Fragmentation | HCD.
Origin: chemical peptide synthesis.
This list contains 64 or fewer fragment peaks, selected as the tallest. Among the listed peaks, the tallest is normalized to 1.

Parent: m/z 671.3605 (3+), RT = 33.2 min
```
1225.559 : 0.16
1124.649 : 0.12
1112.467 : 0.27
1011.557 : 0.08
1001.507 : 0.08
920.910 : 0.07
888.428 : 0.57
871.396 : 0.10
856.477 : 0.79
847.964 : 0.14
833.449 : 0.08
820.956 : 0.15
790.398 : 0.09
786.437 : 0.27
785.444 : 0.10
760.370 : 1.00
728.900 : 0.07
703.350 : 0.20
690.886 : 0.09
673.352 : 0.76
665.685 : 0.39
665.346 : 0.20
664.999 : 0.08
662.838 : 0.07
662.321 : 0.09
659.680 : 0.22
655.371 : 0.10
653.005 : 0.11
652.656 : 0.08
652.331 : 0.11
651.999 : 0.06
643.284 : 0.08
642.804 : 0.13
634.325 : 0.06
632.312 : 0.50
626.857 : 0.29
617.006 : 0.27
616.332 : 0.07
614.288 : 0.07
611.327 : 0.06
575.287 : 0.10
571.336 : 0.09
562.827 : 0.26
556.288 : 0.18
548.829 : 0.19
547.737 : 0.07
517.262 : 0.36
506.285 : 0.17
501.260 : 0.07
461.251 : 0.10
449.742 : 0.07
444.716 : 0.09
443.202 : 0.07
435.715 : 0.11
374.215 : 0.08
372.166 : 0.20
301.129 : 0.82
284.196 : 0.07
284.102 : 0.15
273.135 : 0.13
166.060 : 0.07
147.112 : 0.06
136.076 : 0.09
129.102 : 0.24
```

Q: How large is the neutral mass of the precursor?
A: Evaluating 3 × (m/z − 1.00728) gives 2011.060 Da.

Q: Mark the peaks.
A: y4 = 374.22 | y5 = 461.25 | y6 = 575.29 | y7 = 632.31 | y8 = 703.35 | y9 = 760.37 | y10 = 888.43 | y10^2 = 444.72 | y11 = 1001.51 | y11^2 = 501.26 | y15^2 = 728.90 | y16^2 = 785.44 | y17^2 = 820.96 | y18^2 = 856.48 | y19^3 = 617.01 | b2 = 301.13 | b3 = 372.17 | b4 = 443.20 | b5 = 556.29 | b8^2 = 449.74 | b9 = 1011.56 | b9^2 = 506.29 | b10 = 1124.65 | b10^2 = 562.83 | b11^2 = 626.86 | b12^2 = 655.37 | b13^2 = 690.89 | y10-NH3 = 871.40 | y10-H2O^2 = 435.72 | y18-NH3^2 = 847.96 | a2 = 273.14 | parent-NH3^3 = 665.69 | imm(Y) = 136.08

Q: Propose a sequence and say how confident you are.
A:
1) YHAALKVDLLQGAGNSAAGR (confidence 99%)